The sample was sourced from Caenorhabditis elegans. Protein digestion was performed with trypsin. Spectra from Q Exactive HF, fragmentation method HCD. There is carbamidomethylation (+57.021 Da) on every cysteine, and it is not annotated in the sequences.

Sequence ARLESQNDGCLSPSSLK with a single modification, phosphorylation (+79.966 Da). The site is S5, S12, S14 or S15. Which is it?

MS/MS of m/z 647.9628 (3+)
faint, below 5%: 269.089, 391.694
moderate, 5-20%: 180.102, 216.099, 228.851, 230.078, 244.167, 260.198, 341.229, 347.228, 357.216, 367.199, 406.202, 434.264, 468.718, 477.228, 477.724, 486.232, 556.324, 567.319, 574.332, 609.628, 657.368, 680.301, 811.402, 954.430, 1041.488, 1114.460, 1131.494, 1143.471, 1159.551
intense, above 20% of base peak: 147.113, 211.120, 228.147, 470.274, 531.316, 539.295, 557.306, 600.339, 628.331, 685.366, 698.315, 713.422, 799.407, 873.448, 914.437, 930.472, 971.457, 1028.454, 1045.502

S12 bears the modification, and the peptide is ARLESQNDGCLS(+79.97)PSSLK. y4 at 434.264 and y5 at 531.316 can be matched with the modification on S12, but not with it on S14. S12 accounts for y3 at 347.228, y4 at 434.264 and y5 at 531.316, which S15 cannot do. Evidence: b5 at 557.306, b6 at 685.366 and b7 at 799.407. Fits S12. Does not fit S5.

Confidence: confident
Peak annotations: y1 at 147.11, y2 at 260.20, y3 at 347.23, y4 at 434.26, y5 at 531.32, y6 at 698.32, y7 at 811.40, y7++ at 406.20, y9 at 1028.45, y10 at 1143.47, b2 at 228.15, b3 at 341.23, b4 at 470.27, b5 at 557.31, b6 at 685.37, b7 at 799.41, b8 at 914.44, b9 at 971.46, b9++ at 486.23, b10 at 1131.49, y6-H3PO4 at 600.34, y6-H2O at 680.30, y7-H3PO4 at 713.42, y7-H3PO4++ at 357.22, y8-H3PO4 at 873.45, y9-H3PO4 at 930.47, y10-H3PO4 at 1045.50, y11-H3PO4 at 1159.55, b2-NH3 at 211.12, b5-H2O at 539.30, b7-NH3++ at 391.69, b9-NH3 at 954.43, b9-H2O++ at 477.23, b9-NH3++ at 477.72, b10-NH3 at 1114.46, a6 at 657.37, internal SQ at 216.10, internal ND at 230.08